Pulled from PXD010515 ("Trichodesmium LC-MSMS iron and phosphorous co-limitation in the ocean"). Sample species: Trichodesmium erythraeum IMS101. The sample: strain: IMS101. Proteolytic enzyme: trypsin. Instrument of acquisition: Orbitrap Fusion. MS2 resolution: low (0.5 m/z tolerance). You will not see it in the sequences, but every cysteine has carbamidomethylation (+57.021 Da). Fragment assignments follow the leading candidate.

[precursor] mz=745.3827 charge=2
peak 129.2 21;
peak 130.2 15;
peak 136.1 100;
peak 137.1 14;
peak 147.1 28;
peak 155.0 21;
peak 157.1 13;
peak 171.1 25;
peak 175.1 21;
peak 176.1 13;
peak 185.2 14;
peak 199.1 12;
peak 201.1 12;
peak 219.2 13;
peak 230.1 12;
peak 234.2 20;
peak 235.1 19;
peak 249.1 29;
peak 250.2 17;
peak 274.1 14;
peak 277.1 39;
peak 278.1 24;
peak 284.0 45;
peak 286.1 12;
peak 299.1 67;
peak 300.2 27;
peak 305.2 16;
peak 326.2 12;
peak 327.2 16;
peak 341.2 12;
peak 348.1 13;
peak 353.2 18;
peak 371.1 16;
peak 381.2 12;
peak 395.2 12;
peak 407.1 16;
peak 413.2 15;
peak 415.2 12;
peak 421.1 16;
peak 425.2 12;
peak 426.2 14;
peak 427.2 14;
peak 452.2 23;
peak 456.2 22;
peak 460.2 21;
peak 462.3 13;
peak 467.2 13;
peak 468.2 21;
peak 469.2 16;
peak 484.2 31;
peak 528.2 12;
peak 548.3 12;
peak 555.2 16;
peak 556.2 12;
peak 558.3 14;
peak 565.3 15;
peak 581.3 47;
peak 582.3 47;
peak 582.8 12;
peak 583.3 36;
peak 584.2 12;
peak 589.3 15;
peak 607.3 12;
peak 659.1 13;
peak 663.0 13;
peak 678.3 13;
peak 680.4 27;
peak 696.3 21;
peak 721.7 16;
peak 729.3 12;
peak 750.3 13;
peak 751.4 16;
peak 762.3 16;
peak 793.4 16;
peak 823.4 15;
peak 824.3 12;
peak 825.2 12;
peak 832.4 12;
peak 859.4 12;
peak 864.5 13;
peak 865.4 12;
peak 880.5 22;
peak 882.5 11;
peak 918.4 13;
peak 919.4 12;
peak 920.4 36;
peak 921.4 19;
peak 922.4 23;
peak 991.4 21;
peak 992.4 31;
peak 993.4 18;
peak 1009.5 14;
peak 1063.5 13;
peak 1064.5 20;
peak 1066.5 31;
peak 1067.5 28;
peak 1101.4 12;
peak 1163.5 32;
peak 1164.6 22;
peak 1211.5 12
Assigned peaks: {"y1 +K": 147.1, "y2 +S": 234.2, "y3 +A": 305.2, "y4 +Y": 468.2, "y5 +L": 581.3, "y6 +V": 680.4, "y7 +L": 793.4, "y8 +S": 880.5, "y9 +E": 1009.5, "y10 +G": 1066.5, "y11 +P": 1163.5, "b2 +YY": 327.2, "y9-NH3": 992.4, "a2": 299.1, "y9-NH3 isotope": 993.4, "y11 isotope": 1164.6}
Sequence: YYPGESLVLYASK 99%
PTMs: none; Calculated monoisotopic mass: 1488.7500 Da; Mass error: +0.5 ppm; Share of listed intensity explained: 22%; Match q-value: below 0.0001; From protein: Diaminopimelate decarboxylase (lysA, Q112C4); Protein's organism: Trichodesmium erythraeum; Observed mass: 1488.751 Da; Order not shown by the fragments: none